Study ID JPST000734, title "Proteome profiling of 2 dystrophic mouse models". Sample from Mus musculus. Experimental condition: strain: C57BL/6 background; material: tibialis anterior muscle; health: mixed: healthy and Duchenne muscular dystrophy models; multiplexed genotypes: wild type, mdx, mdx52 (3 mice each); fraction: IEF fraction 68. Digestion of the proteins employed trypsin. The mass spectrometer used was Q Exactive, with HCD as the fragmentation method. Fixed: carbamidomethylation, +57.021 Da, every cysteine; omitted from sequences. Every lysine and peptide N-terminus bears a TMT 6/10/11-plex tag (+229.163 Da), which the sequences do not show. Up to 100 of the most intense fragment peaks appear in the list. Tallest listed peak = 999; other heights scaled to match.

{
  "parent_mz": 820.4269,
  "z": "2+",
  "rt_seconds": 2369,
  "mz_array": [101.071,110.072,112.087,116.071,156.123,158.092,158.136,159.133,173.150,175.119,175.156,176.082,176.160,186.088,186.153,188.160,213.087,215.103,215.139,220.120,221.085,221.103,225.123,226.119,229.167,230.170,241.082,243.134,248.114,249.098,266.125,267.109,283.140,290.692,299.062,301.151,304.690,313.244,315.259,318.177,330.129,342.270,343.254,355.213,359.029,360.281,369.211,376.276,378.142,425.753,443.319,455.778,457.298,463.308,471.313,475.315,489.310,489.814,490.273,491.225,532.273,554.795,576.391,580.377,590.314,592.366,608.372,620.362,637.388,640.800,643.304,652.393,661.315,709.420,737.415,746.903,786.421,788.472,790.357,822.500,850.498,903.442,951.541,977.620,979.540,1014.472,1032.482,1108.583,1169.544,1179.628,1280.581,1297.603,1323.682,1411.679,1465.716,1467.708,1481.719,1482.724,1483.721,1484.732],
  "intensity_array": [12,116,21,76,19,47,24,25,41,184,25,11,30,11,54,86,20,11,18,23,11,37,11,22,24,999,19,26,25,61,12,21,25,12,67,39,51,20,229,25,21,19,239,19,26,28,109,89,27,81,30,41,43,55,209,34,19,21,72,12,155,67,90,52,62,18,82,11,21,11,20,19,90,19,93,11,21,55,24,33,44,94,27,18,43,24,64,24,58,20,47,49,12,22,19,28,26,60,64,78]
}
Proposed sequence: IQHELEEAE(+14.02)E(+14.02)R
Posterior probability: 0.45
Alternative assignments: LQHELEEAE(+14.02)E(+14.02)R (prob. 0.45)
Precursor neutral mass: 1638.839 Da
Assigned peaks under the best match:
- imm(Q), 101.071
- imm(H), 110.072
- imm(R-17), 112.087
- y1-17, 158.092
- y1, 175.119
- internal AE(+14.02), 215.103
- internal EL-28, 215.139
- internal EL-18, 225.123
- intact tag, 230.170
- internal EL, 243.134
- internal HE-18, 249.098
- internal QH, 266.125
- internal HE, 267.109
- y2-17, 301.151
- a1, 315.259
- y2, 318.177
- internal EEA, 330.129
- b1, 343.254
- b5^2, 425.753
- a2, 443.319
- b2, 471.313
- b6^2, 490.273
- y4, 532.273
- b7^2, 554.795
- a3, 580.377
- b8^2, 590.314
- b3, 608.372
- y5-18, 643.304
- y5, 661.315
- a4, 709.420
- b4, 737.415
- y6, 790.357
- a5, 822.500
- b5, 850.498
- y7, 903.442
- a6, 951.541
- b6, 979.540
- y8-18, 1014.472
- y8, 1032.482
- b7, 1108.583
- y9, 1169.544
- b8, 1179.628
- y10-17, 1280.581
- y10, 1297.603